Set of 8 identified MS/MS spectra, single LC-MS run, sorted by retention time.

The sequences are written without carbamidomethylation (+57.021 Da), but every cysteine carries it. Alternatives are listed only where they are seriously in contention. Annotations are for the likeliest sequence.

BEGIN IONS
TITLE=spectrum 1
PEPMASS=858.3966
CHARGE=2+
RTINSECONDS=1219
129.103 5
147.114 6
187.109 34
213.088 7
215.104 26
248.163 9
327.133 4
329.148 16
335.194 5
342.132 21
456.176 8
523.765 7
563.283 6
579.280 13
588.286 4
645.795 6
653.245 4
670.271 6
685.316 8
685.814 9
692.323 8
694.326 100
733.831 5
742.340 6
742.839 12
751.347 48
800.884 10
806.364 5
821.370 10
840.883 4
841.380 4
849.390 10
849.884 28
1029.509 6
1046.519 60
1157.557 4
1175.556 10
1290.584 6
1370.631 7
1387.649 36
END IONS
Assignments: y1 = 147.114, y2 = 248.163, y3 = 335.194, y5 = 563.283, y6 = 692.323, y7 = 821.370, y9 = 1046.519, y9²⁺ = 523.765, y10 = 1175.556, y10²⁺ = 588.286, y11 = 1290.584, y11²⁺ = 645.795, y12 = 1387.649, y12²⁺ = 694.326, y13²⁺ = 751.347, y14²⁺ = 800.884, b2 = 215.104, b3 = 329.148, b6 = 670.271, y1-H2O = 129.103, y10-H2O = 1157.557, y10-H2O²⁺ = 579.280, y12-NH3 = 1370.631, y12-H2O²⁺ = 685.316, y12-NH3²⁺ = 685.814, y13-H2O²⁺ = 742.340, y13-NH3²⁺ = 742.839, b6-NH3 = 653.245, a2 = 187.109, prec-H2O²⁺ = 849.390, prec-NH3²⁺ = 849.884, internal-PD = 213.088, internal-NPD = 327.133, internal-PDE = 342.132, internal-NPDE = 456.176
Rank 1: DVNPDEPKEENNSTK (confidence 0.99)
Elemental formula: C69H110N20O31
Precursor neutral mass: 1714.779 Da
Residues the ladder does not order: P7-K8

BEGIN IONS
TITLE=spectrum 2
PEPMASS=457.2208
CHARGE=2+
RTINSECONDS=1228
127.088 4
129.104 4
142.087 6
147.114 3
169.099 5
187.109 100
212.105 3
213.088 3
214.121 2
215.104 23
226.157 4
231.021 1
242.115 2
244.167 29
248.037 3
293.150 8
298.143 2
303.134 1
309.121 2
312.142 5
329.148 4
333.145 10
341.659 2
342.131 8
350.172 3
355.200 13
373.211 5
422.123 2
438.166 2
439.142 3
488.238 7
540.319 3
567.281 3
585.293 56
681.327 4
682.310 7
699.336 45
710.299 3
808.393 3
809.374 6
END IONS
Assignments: y1 = 147.114, y2 = 244.167, y3 = 373.211, y4 = 488.238, y5 = 585.293, y5²⁺ = 293.150, y6 = 699.336, y6²⁺ = 350.172, b2 = 215.104, b3 = 329.148, y1-H2O = 129.104, y2-H2O = 226.157, y3-H2O = 355.200, y5-H2O = 567.281, y6-H2O = 681.327, y6-NH3 = 682.310, y6-NH3²⁺ = 341.659, a2 = 187.109, internal-NP = 212.105, internal-PD = 213.088, internal-VN = 214.121, internal-PDE = 342.131
Rank 1: DVNPDEPK (confidence 0.99)
Elemental formula: C38H60N10O16
Precursor neutral mass: 912.427 Da
Residues the ladder does not order: D1-V2

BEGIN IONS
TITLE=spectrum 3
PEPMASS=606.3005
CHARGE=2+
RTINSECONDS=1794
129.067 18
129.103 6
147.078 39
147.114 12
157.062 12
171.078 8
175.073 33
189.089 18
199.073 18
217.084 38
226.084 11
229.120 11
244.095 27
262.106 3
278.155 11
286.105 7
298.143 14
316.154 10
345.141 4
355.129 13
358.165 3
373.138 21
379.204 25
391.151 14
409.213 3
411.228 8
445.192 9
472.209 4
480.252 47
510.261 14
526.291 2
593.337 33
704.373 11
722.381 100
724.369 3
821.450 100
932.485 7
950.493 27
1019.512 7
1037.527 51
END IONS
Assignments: y1 = 147.114, y2 = 278.155, y3 = 379.204, y4 = 480.252, y5 = 593.337, y6 = 722.381, y7 = 821.450, y7²⁺ = 411.228, y8 = 950.493, y9 = 1037.527, b2 = 175.073, b3 = 262.106, b4 = 391.151, y1-H2O = 129.103, y6-H2O = 704.373, y8-H2O = 932.485, y9-H2O = 1019.512, y9-H2O²⁺ = 510.261, b2-H2O = 157.062, b3-H2O = 244.095, b4-H2O = 373.138, b5-H2O = 472.209, a2 = 147.078, internal-SE-CO = 189.089, internal-SE-H2O = 199.073, internal-SE = 217.084, internal-EV = 229.120, internal-SEV-H2O = 298.143, internal-SEV = 316.154, internal-EVE = 358.165
Rank 1: SSSEVEITTMK (confidence 0.99)
Elemental formula: C49H86N12O21S
Precursor neutral mass: 1210.586 Da
Residues the ladder does not order: none

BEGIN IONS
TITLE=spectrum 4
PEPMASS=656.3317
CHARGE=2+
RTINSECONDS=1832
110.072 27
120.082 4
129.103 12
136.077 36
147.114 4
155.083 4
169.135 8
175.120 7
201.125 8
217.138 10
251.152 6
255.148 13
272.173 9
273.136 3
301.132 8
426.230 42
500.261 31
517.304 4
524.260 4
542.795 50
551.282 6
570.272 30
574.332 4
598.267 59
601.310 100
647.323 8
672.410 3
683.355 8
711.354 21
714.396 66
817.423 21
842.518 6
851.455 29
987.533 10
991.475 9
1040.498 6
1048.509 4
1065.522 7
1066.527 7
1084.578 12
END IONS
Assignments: y1 = 175.120, y2 = 272.173, y5 = 500.261, y6 = 601.310, y7 = 714.396, y8 = 851.455, y8²⁺ = 426.230, y10²⁺ = 551.282, b5 = 598.267, b6 = 711.354, y2-NH3 = 255.148, a5 = 570.272, a6 = 683.355, prec-H2O²⁺ = 647.323, internal-HI = 251.152, internal-YH-CO = 273.136, internal-YH = 301.132, imm(H) = 110.072, imm(Y) = 136.077
Rank 1: (-17.03)-QVSYHITGGNPR (confidence 0.99)
Elemental formula: C57H86N18O18
Precursor neutral mass: 1310.649 Da
Residues the ladder does not order: Q1-V2, S3-Y4, G8-N10

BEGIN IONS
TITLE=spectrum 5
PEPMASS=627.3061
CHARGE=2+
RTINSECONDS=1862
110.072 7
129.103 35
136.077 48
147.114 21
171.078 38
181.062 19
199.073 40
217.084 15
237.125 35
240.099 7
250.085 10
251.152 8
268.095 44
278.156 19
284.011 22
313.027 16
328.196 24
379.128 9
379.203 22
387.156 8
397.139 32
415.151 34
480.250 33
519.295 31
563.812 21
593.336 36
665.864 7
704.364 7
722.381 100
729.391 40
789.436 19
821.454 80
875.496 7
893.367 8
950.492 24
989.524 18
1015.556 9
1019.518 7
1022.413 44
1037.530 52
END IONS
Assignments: y1 = 147.114, y2 = 278.156, y3 = 379.203, y4 = 480.250, y5 = 593.336, y6 = 722.381, y7 = 821.454, y8 = 950.492, y9 = 1037.530, b2 = 217.084, y1-H2O = 129.103, y6-H2O = 704.364, y9-H2O = 1019.518, b2-H2O = 199.073, b4-H2O = 415.151
Rank 1: (+42.01)-SSSEVEITTMK (confidence 0.99)
Elemental formula: C51H88N12O22S
Precursor neutral mass: 1252.598 Da
Residues the ladder does not order: S1-S2

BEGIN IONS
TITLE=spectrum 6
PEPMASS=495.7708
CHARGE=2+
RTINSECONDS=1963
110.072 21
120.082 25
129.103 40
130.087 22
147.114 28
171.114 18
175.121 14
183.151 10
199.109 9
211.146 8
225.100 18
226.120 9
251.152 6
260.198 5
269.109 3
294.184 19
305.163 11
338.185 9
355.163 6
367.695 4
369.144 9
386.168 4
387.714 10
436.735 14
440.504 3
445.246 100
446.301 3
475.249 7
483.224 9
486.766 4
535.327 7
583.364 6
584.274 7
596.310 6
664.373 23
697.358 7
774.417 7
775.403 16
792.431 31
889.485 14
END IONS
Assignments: y1 = 147.114, y2 = 294.184, y4 = 535.327, y5 = 664.373, y6 = 792.431, y7 = 889.485, y7²⁺ = 445.246, b2 = 199.109, b5 = 584.274, b6 = 697.358, y1-H2O = 129.103, y1-NH3 = 130.087, y6-H2O = 774.417, y6-NH3 = 775.403, y6-H2O²⁺ = 387.714, y7-NH3²⁺ = 436.735, a2 = 171.114, prec-H2O²⁺ = 486.766, internal-PQ = 226.120, internal-PQE = 355.163, internal-QEQ = 386.168, internal-PQEQ = 483.224, internal-PQEQL = 596.310, imm(F) = 120.082
Rank 1: TPQEQLFK (confidence 0.99)
Elemental formula: C45H71N11O14
Precursor neutral mass: 989.527 Da
Residues the ladder does not order: none

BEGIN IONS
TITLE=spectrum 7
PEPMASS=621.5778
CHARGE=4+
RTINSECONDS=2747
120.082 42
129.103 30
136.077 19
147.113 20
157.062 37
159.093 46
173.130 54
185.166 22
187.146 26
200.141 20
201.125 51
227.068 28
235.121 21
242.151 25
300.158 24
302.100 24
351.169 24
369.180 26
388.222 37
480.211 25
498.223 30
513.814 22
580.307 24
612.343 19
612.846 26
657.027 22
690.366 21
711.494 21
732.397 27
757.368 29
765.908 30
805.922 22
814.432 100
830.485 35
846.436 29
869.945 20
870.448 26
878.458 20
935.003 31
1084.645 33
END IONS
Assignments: y1 = 147.113, y4 = 388.222, y7 = 732.397, y8 = 846.436, y14²⁺ = 765.908, y15²⁺ = 814.432, y16²⁺ = 878.458, y17²⁺ = 935.003, b3 = 302.100, y1-H2O = 129.103, y15-NH3²⁺ = 805.922, y16-NH3²⁺ = 869.945, b2-H2O = 227.068, b5-H2O = 498.223, internal-TV-CO = 173.130, internal-TV = 201.125, internal-PH = 235.121, internal-IQ = 242.151, imm(F) = 120.082, y16-NH3²⁺ 13C = 870.448
Rank 1: EDGLTVIQPHSLSFINSEKPSGK (confidence 0.90)
Elemental formula: C109H175N29O37
Precursor neutral mass: 2482.282 Da
Residues the ladder does not order: E1-G3, L4-V6, H10-I15, S17-K19, P20-G22

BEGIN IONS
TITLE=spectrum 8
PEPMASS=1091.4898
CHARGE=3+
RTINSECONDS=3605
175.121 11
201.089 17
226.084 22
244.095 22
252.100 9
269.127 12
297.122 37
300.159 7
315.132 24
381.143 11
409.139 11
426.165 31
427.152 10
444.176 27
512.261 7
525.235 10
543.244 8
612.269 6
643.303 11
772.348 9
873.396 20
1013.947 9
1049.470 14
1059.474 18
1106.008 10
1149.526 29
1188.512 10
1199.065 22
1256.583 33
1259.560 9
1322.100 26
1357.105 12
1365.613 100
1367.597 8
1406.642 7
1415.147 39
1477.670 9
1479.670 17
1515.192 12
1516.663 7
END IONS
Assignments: y1 = 175.121, y4 = 512.261, y5 = 643.303, y6 = 772.348, y7 = 873.396, y8 = 1059.474, y9 = 1188.512, y10 = 1259.560, y11 = 1406.642, y12 = 1477.670, y16²⁺ = 1013.947, y17²⁺ = 1049.470, y18²⁺ = 1106.008, y19²⁺ = 1149.526, y20²⁺ = 1199.065, y21²⁺ = 1256.583, y22²⁺ = 1322.100, y23²⁺ = 1365.613, y24²⁺ = 1415.147, y25²⁺ = 1479.670, y26²⁺ = 1515.192, b2 = 244.095, b3 = 315.132, b4 = 444.176, b5 = 543.244, y23-NH3²⁺ = 1357.105, b2-H2O = 226.084, b3-H2O = 297.122, b4-H2O = 426.165, b4-NH3 = 427.152, b5-H2O = 525.235, b6-H2O = 612.269, internal-AE = 201.089, internal-AEV = 300.159
Rank 1: ENAEVSMDVSLAYRDDAFAEWTEMAHER (confidence 0.99)
Elemental formula: C139H206N38O50S2
Precursor neutral mass: 3271.448 Da
Residues the ladder does not order: E1-N2, Y13-D16, A25-E27

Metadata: The sample material stems from Homo sapiens. The proteins were cleaved with trypsin. MS/MS fragmentation: HCD.